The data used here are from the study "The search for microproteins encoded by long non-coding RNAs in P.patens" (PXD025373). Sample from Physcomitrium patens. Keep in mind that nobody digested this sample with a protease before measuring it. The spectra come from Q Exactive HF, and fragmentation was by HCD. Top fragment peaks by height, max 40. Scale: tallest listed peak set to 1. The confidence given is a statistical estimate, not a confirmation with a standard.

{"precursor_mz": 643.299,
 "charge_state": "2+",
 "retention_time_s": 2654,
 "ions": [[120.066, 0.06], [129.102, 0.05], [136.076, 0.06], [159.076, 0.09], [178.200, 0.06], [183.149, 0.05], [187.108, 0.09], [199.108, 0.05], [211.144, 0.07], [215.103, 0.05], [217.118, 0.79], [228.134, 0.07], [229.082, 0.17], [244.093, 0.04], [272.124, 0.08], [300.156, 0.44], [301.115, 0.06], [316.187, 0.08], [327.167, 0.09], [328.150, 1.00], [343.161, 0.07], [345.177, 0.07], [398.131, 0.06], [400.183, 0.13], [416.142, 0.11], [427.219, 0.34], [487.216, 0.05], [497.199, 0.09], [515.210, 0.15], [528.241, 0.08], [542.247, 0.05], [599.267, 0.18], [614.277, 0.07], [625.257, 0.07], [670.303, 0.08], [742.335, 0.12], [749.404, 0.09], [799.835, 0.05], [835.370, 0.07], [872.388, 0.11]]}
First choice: [Acetyl]-ADVVDGAGDVQPT
Conf.: 99%
PTMs: acetylation on the N-terminus
Calculated mass: 1284.5834 Da
Ion assignments: 120.066 = y1, 187.108 = int DV-CO, 199.108 = y2-H2O, 215.103 = int DV, 217.118 = y2, 228.134 = int VQ, 229.082 = b2, 244.093 = int DGA, 272.124 = int VDG, 300.156 = a3, 301.115 = int DGAG, 327.167 = y3-H2O, 328.150 = b3, 343.161 = int DVQ, 345.177 = y3, 400.183 = int GDVQ, 427.219 = b4, 542.247 = b5, 599.267 = b6, 670.303 = b7